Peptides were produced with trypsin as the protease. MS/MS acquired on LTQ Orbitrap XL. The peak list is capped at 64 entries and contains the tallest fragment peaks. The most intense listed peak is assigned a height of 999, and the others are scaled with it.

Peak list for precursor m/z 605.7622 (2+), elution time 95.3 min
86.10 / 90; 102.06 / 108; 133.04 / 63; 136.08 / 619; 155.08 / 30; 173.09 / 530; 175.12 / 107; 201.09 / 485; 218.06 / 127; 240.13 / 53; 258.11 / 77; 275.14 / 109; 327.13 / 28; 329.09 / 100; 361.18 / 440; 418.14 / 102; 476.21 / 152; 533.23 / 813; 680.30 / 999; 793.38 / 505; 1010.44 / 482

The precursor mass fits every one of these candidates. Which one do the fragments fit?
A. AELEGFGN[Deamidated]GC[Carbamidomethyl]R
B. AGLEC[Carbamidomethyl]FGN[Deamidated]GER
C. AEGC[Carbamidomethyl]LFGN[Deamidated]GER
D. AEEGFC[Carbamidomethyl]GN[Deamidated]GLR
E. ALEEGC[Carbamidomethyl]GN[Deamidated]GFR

Which one? C, AEGC[Carbamidomethyl]LFGN[Deamidated]GER. Matched b and y ions per candidate: 3 for A, 5 for B, 10 for C, 3 for D and 1 for E.

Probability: 0.99
Fragment annotation: y1+ (175.12), y3+ (361.18), y4+ (476.21), y5+ (533.23), y6+ (680.30), y7+ (793.38), y9+ (1010.44), b2+ (201.09), b3+ (258.11), b4+ (418.14), a2+ (173.09), int(GC[Carbamidomethyl]) (218.06), L/I immonium (86.10), E immonium (102.06), C(cam) immonium (133.04)